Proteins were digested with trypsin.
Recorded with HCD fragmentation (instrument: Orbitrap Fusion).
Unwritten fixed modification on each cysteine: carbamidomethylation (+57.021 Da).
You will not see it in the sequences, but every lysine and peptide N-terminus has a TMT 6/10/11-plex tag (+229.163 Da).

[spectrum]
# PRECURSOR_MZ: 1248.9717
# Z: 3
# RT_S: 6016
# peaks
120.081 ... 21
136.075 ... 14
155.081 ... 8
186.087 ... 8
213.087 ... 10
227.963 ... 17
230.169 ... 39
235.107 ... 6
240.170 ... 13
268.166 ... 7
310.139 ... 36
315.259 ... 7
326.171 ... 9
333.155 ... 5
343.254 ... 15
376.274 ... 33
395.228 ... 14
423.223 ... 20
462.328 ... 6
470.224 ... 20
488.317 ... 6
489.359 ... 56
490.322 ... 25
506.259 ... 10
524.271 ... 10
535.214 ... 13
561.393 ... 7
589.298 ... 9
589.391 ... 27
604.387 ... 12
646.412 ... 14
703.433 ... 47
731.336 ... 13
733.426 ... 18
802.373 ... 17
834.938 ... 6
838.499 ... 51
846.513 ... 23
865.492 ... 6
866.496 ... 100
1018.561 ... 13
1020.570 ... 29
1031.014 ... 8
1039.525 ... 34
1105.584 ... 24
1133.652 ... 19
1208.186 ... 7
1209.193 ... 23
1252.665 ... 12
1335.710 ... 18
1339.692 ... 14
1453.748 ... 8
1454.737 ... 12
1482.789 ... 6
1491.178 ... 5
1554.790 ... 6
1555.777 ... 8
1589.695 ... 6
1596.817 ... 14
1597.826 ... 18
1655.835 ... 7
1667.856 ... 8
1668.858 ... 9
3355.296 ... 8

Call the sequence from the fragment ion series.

The precursor at m/z 1248.9717, charge 3+, has a neutral mass of 3743.893 Da.

y-ion series, C-terminus onward, starting at 19.018 (water plus a proton):
y1 376.274: +357.256 = K(+229.16)
y2 489.359: +113.085 = L/I
y3 604.387: +115.028 = D
y4 733.426: +129.039 = E
y5 846.513: +113.087 = L/I
y7 1018.561: +172.048 = a gap that may be D + G (this step gives no order)
y8 1105.584: +87.023 = S
y9 1252.665: +147.081 = F
y10 1339.692: +87.027 = S
y11 1453.748: +114.056 = N
y12 1554.790: +101.042 = T
y13 1655.835: +101.045 = T
Subtract the last y ion from the whole peptide (MH+): 2089.07 = a stretch that the mass alone does not identify

Starting from a proton (1.007), the b series reads from the N-terminus:
b1 343.254: +342.247 = L/I with the terminal +229.16
b2 490.322: +147.068 = F
b3 589.391: +99.069 = V
b4 646.412: +57.021 = G
b5 703.433: +57.021 = G
b6 866.496: +163.063 = Y
b8 1020.570: +154.074 = a gap that may be G + P (this step gives no order)
b9 1133.652: +113.082 = L/I
b11 1335.710: +202.058 = a gap that may be A + M, or D + S (this step gives no order)
b12 1482.789: +147.079 = F
b13 1596.817: +114.028 = N
b14 1667.856: +71.039 = A

Between the cleavages of b 1667.856 and y 1655.835, by the precursor mass: 422.22 = a stretch that the mass alone does not identify

These steps get as far as LFVGGY<gap 154.074>L<gap 202.058>FNA<gap 422.22>TTNSFS<gap 172.048>LEDLK, leaving the gaps open. Any L could be I.

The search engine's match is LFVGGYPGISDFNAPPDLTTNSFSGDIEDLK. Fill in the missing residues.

154.074: PG, 154.074 by calculation
202.058: SD, 202.059 by calculation
422.22: PPDL, 422.217 by calculation
172.048: GD, 172.048 by calculation
Its calculated mass is 3743.898 Da, and the precursor gives 3743.893.

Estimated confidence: secure
Assigned peaks:
120.081: imm F
136.075: imm Y
155.081: internal PG
186.087: internal NA
213.087: internal PD
230.169: intact tag
235.107: internal SF
268.166: internal PGI
310.139: internal PPD
315.259: a(1)
326.171: internal PDL
333.155: internal FNA
343.254: b(1)
376.274: y(1)
423.223: internal PPDL
462.328: a(2)
470.224: internal PGISD
489.359: y(2)
490.322: b(2)
524.271: internal PPDLT
561.393: a(3)
589.391: b(3)
604.387: y(3)
646.412: b(4)
703.433: b(5)
733.426: y(4)
838.499: a(6)
846.513: y(5)
866.496: b(6)
1018.561: y(7)
1020.570: b(8)
1031.014: y(17)-NH3++
1039.525: y(17)++
1105.584: y(8)
1133.652: b(9)
1252.665: y(9)
1335.710: b(11)
1339.692: y(10)
1453.748: y(11)
1482.789: b(12)
1554.790: y(12)
1596.817: b(13)
1597.826: b(13) iso1
1655.835: y(13)
1667.856: b(14)
1668.858: b(14) iso1